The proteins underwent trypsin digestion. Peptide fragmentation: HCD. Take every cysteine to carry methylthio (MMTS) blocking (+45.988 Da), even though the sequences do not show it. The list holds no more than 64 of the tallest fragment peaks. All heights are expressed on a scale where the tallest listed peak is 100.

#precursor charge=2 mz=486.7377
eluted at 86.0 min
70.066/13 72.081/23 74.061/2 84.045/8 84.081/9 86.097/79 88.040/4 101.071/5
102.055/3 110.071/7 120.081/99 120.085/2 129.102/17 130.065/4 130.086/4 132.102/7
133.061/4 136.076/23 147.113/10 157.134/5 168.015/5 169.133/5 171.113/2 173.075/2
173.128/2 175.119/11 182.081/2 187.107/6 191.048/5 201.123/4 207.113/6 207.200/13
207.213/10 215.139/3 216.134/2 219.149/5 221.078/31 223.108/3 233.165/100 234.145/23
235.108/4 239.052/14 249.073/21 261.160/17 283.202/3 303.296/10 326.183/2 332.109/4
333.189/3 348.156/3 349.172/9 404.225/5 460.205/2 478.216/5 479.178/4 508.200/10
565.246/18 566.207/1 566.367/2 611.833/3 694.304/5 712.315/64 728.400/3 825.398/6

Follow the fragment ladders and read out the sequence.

The precursor, m/z 486.7377 with charge state 2+, has neutral mass 971.461 Da.

y series from the C-terminal end, starting value H2O + H+ (19.018):
y1 147.113: +128.095 = K
y2 234.145: +87.032 = S
y3 349.172: +115.027 = D
y4 478.216: +129.044 = E
y5 565.246: +87.030 = S
y6 712.315: +147.069 = F
y7 825.398: +113.083 = L/I
MH+ - last y ion: 147.07 = F

The peptide FIFSEDSK is the match, with a theoretical mass of 971.460 Da. The steps do not tell L from I, so the letters chosen there are not shown by the ladders.

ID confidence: 0.99
Peak annotations:
- 147.113: y1
- 234.145: y2
- 349.172: y3
- 478.216: y4
- 565.246: y5
- 712.315: y6
- 825.398: y7
- 261.160: b2
- 129.102: y1-H2O
- 130.086: y1-NH3
- 216.134: y2-H2O
- 460.205: y4-H2O
- 694.304: y6-H2O
- 233.165: a2
- 207.113: int(FS-CO)
- 235.108: int(FS)
- 332.109: int(SED)
- 479.178: int(FSED)
- 84.045: imm. E-H2O
- 84.081: imm. K-NH3
- 86.097: imm. L/I
- 88.040: imm. D
- 102.055: imm. E
- 120.081: imm. F